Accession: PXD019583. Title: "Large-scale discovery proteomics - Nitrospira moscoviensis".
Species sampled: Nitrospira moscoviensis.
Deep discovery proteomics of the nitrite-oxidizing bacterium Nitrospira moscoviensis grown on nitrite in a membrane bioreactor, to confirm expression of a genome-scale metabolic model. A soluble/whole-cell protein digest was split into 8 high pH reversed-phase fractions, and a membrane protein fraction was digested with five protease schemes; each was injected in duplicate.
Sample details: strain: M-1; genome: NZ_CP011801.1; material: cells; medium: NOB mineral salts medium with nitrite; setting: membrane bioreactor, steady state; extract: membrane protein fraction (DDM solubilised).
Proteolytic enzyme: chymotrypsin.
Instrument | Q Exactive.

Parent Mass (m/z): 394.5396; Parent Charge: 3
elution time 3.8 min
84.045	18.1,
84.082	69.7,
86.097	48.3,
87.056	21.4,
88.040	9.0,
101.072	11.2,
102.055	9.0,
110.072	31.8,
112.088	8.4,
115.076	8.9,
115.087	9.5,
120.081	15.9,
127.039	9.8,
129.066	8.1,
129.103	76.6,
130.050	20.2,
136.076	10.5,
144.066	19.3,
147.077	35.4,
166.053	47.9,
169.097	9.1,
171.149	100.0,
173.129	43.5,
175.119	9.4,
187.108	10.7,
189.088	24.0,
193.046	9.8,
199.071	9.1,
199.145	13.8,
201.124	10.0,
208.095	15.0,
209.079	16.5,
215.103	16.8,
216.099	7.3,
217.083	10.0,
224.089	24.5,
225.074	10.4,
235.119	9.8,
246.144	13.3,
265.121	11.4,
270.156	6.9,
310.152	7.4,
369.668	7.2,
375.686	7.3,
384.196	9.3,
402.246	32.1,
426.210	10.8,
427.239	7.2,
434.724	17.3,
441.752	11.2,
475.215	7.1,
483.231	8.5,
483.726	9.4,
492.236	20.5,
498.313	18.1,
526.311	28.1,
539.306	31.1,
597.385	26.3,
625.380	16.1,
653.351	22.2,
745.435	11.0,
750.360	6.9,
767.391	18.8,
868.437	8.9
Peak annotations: 147.077 is y1 +Q | 246.144 is y2 +V | 402.246 is y3 +R | 539.306 is y4 +H | 270.156 is y4^2 | 653.351 is y5 +N | 767.391 is y6 +N | 384.196 is y6^2 | 868.437 is y7 +T | 434.724 is y7^2 | 492.236 is y8^2 +D | 199.145 is b2 +VV | 129.066 is y1-H2O | 130.050 is y1-NH3 | 750.360 is y6-NH3 | 375.686 is y6-NH3^2 | 426.210 is y7-NH3^2 | 483.231 is y8-H2O^2 | 483.726 is y8-NH3^2 | 171.149 is a2 | 84.045 is imm Q-NH3 | 87.056 is imm N | 88.040 is imm D | 101.072 is imm Q | 110.072 is imm H | 112.088 is imm R-NH3
Top hit: VVDTNNHRVQ
Reliability: confident, 99%
Monoisotopic mass: 1180.5949 Da | Error: +1.8 ppm | Matched intensity: 41% | Bonds covered: 8 of 9 | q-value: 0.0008 | From protein: Putative NHL repeat protein (NITMOv2_1342, A0A0K2G9Z7) | Position in protein: 744-753 | Species: Nitrospira moscoviensis | Observed mass: 1180.597 Da